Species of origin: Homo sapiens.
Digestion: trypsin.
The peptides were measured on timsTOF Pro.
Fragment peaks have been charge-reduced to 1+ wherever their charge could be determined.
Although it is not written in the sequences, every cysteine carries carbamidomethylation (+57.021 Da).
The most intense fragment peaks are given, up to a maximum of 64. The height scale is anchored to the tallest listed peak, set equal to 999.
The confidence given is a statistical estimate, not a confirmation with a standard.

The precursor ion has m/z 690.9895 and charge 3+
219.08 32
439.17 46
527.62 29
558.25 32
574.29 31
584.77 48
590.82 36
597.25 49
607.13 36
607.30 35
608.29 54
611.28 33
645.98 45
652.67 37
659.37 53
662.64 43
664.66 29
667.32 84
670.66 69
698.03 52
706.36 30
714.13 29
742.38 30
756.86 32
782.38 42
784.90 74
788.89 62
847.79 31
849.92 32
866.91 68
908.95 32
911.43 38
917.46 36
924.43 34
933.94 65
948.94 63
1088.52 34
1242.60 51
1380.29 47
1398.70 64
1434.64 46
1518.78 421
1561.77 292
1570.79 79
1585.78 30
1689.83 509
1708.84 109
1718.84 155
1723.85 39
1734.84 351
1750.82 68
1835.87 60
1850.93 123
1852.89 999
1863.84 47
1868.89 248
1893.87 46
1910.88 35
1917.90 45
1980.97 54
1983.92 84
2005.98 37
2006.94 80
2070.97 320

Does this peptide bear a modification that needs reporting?
Yes: oxidation on M2.

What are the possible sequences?
- AM(ox)YQYRPQNEDELELR (98%)

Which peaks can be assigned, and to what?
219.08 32 b2
439.17 46 int. M(ox)YQ
527.62 29 ?
558.25 32 ?
574.29 31 ?
584.77 48 b9^2+
590.82 36 ?
597.25 49 ?
607.13 36 ?
607.30 35 ?
608.29 54 ?
611.28 33 ?
645.98 45 ?
652.67 37 ?
659.37 53 y5
662.64 43 ?
664.66 29 ?
667.32 84 ?
670.66 69 ?
698.03 52 ?
706.36 30 ?
714.13 29 ?
742.38 30 ?
756.86 32 ?
782.38 42 ?
784.90 74 ?
788.89 62 ?
847.79 31 ?
849.92 32 ?
866.91 68 ?
908.95 32 ?
911.43 38 ?
917.46 36 ?
924.43 34 ?
933.94 65 ?
948.94 63 b15^2+
1088.52 34 ?
1242.60 51 y10
1380.29 47 ?
1398.70 64 y11
1434.64 46 ?
1518.78 421 ?
1561.77 292 y12
1570.79 79 ?
1585.78 30 ?
1689.83 509 y13
1708.84 109 ?
1718.84 155 ?
1723.85 39 ?
1734.84 351 ?
1750.82 68 ?
1835.87 60 y14-NH3
1850.93 123 ?
1852.89 999 y14
1863.84 47 ?
1868.89 248 ?
1893.87 46 ?
1910.88 35 ?
1917.90 45 ?
1980.97 54 ?
1983.92 84 ?
2005.98 37 ?
2006.94 80 ?
2070.97 320 p

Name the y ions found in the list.
y5, y10, y11, y12, y13 and y14.